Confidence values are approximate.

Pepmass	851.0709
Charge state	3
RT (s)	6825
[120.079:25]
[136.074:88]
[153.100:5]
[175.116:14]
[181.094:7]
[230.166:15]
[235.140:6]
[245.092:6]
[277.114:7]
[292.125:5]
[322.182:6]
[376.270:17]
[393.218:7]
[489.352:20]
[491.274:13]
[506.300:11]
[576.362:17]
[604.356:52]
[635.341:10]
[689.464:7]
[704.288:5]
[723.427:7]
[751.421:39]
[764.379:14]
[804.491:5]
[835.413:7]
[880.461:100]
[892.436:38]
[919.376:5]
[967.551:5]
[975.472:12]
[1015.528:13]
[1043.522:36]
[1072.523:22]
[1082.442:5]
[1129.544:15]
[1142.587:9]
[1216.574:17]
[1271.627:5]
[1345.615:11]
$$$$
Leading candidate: [TMT6plex]-FGGIFEYVESGPM[Oxidation]GAEELAFR
ID confidence: 99%
PTMs: a TMT 6/10/11-plex tag on the N-terminus and oxidation on M13
Elemental formula: C114[13C]4H172N25[15N]O35S
Cleavages seen: 15 of 20
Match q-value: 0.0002
What each peak is: 120.079 = imm(F), 136.074 = imm(Y), 175.116 = y1, 230.166 = intact tag, 245.092 = internal PM[Oxidation], 277.114 = internal FE, 322.182 = y2, 393.218 = y3, 491.274 = b3, 506.300 = y4, 576.362 = a4, 604.356 = b4, 635.341 = y5, 723.427 = a5, 751.421 = b5, 764.379 = y6, 835.413 = y7, 880.461 = b6, 892.436 = y8, 975.472 = y9-CH4SO, 1015.528 = a7, 1043.522 = b7, 1072.523 = y10-CH4SO, 1129.544 = y11-CH4SO, 1142.587 = b8, 1216.574 = y12-CH4SO, 1271.627 = b9, 1345.615 = y13-CH4SO

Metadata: The sample analysed here came from Mus musculus. Sample details: run type: fraction series; material: striatum; mixed conditions: vehicle + L-dopa and sitagliptin + L-dopa; fraction: fraction 05. Digest: trypsin. Acquired on Orbitrap Exploris 240 with HCD.